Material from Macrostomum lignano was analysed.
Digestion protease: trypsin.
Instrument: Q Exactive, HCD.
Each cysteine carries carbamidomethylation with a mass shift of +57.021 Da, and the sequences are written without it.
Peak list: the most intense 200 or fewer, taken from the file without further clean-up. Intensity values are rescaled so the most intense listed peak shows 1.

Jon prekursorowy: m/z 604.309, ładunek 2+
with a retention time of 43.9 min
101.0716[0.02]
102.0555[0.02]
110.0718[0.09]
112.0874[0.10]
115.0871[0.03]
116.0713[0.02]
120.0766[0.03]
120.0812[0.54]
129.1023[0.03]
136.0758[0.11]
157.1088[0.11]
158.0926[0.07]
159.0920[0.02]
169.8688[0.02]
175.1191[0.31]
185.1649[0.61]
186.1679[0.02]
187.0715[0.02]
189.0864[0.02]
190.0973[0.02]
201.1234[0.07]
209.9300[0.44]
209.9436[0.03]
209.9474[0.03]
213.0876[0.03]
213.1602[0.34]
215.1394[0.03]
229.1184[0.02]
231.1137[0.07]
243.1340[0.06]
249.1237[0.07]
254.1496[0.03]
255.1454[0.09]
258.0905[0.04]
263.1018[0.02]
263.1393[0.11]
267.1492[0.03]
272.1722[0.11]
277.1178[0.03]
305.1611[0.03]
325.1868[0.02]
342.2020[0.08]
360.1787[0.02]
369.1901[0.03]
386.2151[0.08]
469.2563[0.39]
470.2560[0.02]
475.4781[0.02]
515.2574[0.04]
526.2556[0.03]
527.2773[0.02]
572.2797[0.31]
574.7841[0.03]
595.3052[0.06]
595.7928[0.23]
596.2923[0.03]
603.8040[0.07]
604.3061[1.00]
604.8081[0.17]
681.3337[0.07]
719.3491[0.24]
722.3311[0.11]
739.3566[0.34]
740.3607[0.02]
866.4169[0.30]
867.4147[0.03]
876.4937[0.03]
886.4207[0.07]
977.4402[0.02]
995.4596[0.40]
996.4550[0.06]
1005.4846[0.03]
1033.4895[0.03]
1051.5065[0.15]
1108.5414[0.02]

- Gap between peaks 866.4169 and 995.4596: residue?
  Gap: 129.0427 | Match: glutamate (E) | Residue mass: 129.0426

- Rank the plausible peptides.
  VIEFFGENPR
Assignment confidence: secure, 99%
Also possible: none in contention

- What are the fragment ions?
  604.3061	p^2
185.1649	a2
120.0812	Imm-F
995.4596	y8
213.1602	b2
572.2797	y5
175.1191	y1
866.4169	y7
719.3491	y6
595.7928	p-NH3^2
604.8081	p^2 13C
157.1088	y1-H2O
272.1722	y2
112.0874	Imm-R-NH3
255.1454	y2-NH3
386.2151	y3
342.2020	b3
158.0926	y1-NH3
249.1237	internal EF-CO
595.3052	p-H2O^2
243.1340	internal IE
996.4550	y8 13C
515.2574	y4
596.2923	p-NH3^2 13C
867.4147	y7 13C
277.1178	internal EF
215.1394	internal IE-CO
369.1901	y3-NH3
977.4402	y8-H2O
102.0555	Imm-E
187.0715	internal GE
1108.5414	y9
360.1787	y6^2
186.1679	a2 13C
Likely also present: RPCIPDFFR [z=2] - y3 469.2563, b4 527.2773, y5 681.3337, b6 739.3566, b7 886.4207, b8 1033.4895, y8 1051.5065